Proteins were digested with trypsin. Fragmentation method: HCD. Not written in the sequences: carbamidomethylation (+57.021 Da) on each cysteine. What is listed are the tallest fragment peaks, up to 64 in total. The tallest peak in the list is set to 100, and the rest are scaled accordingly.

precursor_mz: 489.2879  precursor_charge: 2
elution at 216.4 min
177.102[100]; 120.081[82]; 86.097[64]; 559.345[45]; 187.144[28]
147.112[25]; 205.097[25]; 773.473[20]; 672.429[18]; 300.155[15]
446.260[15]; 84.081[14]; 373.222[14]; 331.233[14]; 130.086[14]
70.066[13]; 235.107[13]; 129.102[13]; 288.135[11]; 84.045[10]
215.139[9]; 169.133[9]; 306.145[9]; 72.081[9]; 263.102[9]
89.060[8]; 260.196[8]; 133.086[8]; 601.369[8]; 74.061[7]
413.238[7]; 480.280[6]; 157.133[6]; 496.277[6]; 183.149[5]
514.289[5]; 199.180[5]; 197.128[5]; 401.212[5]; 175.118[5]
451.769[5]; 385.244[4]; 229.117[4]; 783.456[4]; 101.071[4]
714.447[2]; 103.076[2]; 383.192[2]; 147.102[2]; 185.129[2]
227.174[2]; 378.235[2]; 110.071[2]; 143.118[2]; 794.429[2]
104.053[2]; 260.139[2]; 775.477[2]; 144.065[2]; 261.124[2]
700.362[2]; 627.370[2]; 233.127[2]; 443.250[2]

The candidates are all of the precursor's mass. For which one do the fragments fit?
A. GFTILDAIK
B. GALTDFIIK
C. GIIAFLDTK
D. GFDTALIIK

The answer is A. For the b and y ions, the match counts are 9 for A, 2 for B, 1 for C and 4 for D.

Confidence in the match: 0.99
Fragment annotation: 74.06 is immonium T; 84.08 is immonium K-NH3; 86.10 is immonium L/I; 120.08 is immonium F; 129.10 is y1-H2O; 130.09 is y1-NH3; 147.11 is y1; 157.13 is internal-AI-CO; 177.10 is a2; 185.13 is internal-AI; 187.14 is internal-TI-CO; 197.13 is internal-TI-H2O; 199.18 is internal-IL-CO; 205.10 is b2; 215.14 is internal-TI; 227.17 is internal-IL; 229.12 is internal-LD; 260.20 is y2; 288.14 is b3-H2O; 300.16 is internal-LDA; 306.15 is b3; 331.23 is y3; 378.24 is y7-H2O^2; 401.21 is b4-H2O; 413.24 is internal-ILDA; 443.25 is internal-TILD; 446.26 is y4; 451.77 is y8-H2O^2; 480.28 is prec-H2O^2; 559.35 is y5; 672.43 is y6; 700.36 is b7-H2O; 773.47 is y7